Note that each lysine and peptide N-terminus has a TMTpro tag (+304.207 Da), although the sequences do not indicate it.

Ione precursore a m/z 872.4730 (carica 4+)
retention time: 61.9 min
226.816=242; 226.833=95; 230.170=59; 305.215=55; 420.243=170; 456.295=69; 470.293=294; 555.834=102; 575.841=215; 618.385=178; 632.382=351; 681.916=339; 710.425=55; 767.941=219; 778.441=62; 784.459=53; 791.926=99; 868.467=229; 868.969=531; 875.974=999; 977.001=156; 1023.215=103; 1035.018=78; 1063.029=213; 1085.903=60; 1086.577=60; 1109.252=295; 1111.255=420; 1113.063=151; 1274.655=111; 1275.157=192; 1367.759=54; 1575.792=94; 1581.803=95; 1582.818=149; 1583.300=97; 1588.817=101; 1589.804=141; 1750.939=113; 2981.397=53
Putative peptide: DSKPNIVGDSDPASQQENEFLKR - near certain
Mods: only the fixed ones | Calculated mass: 3485.8572 Da | Error: +1.6 ppm | Intensity explained: 61% | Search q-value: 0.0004 | Source protein: Flagellar motor switch protein FliG C-terminal domain-containing protein (B9G79_14110, A0A1Z3NB04) | Residues: 175-197 | Protein's organism: Bdellovibrio bacteriovorus | Neutral mass: 3485.863 Da
Marked peaks: 555.834 (y6^2) | 1367.759 (y8) | 791.926 (y10^2) | 1750.939 (y12) | 875.974 (y12^2) | 977.001 (y14^2) | 1063.029 (y16^2) | 1274.655 (y20^2) | 1023.215 (y22^3) | 420.243 (b1) | 470.293 (b3^2) | 575.841 (b5^2) | 632.382 (b6^2) | 681.916 (b7^2) | 710.425 (b8^2) | 767.941 (b9^2) | 868.969 (b11^2) | 305.215 (whole tag) | 1275.157 (y20^2+i)

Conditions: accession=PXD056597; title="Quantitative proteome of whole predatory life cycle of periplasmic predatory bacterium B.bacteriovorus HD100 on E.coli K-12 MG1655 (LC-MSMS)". The sample was obtained from Bdellovibrio bacteriovorus HD100. Recorded for this sample: strain: HD100 and K-12 MG1655; material: cell pellet; genotype: wild type; medium: Ca/HEPES buffer. Proteins were cut into peptides with trypsin. Which instrument? Orbitrap Fusion Lumos.